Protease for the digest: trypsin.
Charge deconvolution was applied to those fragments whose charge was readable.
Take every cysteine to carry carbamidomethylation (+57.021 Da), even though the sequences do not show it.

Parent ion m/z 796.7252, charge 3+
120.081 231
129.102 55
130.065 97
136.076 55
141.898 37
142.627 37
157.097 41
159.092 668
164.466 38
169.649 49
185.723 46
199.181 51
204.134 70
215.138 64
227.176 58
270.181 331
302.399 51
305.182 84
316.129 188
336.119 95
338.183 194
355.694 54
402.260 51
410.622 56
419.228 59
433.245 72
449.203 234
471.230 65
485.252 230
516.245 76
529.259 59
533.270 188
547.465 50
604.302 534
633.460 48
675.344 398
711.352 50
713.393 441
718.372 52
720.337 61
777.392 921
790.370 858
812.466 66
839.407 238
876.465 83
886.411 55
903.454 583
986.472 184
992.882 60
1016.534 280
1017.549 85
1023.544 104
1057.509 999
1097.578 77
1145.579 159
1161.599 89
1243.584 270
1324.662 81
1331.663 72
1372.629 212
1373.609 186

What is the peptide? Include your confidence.
  TVHFPEQFAWELLDAANNTGK (confidence 99%)

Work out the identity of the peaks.
204.134 [y2] | 305.182 [y3] | 419.228 [y4] | 533.270 [y5] | 604.302 [y6] | 675.344 [y7] | 790.370 [y8] | 903.454 [y9] | 1016.534 [y10] | 1145.579 [y11] | 1331.663 [y12] | 338.183 [b3] | 485.252 [b4] | 711.352 [b6] | 839.407 [b7] | 986.472 [b8] | 1057.509 [b9] | 529.259 [b9 2+] | 1243.584 [b10] | 1372.629 [b11] | 129.102 [y1-H2O] | 516.245 [y5-NH3] | 199.181 [internal LL-CO] | 227.176 [internal LL] | 316.129 [internal WE] | 120.081 [imm F] | 159.092 [imm W]

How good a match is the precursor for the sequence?
Error -0.4 ppm vs. calculated m/z 796.7255.

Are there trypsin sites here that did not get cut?
No, none.